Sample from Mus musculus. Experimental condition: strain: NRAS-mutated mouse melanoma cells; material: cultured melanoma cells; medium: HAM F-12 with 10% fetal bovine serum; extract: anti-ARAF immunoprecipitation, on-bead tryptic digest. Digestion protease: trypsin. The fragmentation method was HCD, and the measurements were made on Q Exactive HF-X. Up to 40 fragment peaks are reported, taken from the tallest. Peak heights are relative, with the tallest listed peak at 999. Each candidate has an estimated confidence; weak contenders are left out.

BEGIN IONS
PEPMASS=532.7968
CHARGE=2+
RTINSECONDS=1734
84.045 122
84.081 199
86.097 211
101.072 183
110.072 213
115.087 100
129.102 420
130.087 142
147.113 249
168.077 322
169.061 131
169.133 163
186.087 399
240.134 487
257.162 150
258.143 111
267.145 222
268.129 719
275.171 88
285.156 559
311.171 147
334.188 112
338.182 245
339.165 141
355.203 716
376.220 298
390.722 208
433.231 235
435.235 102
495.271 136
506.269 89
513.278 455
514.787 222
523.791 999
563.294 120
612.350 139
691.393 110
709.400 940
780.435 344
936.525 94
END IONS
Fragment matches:
84.05: Q-NH3 immonium
84.08: K-NH3 immonium
101.07: a1
110.07: H immonium
129.10: y1-H2O
130.09: y1-NH3
147.11: y1
168.08: b2-H2O
169.06: b2-NH3
186.09: b2
257.16: a3
258.14: y2-NH3
267.15: b3-H2O
268.13: b3-NH3
275.17: y2
285.16: b3
334.19: int PVH
338.18: b4-H2O
339.17: b4-NH3
355.20: y6++
376.22: y3
390.72: y7++
435.24: b5-H2O
495.27: y4-H2O
513.28: y4
523.79: parent-H2O++
563.29: int PVHTQ
612.35: y5
691.39: y6-H2O
709.40: y6
780.44: y7
936.53: y9
Proposed sequence: QGVAPVHTQK
Assignment confidence: 0.99
Chemical formula: C46H77N15O14
Mass error: +1.5 ppm
Share of listed intensity explained: 85%
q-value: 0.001
Source protein: Treacle protein (Tcof1, O08784)
Protein's organism: Mus musculus
Order taken from the database: none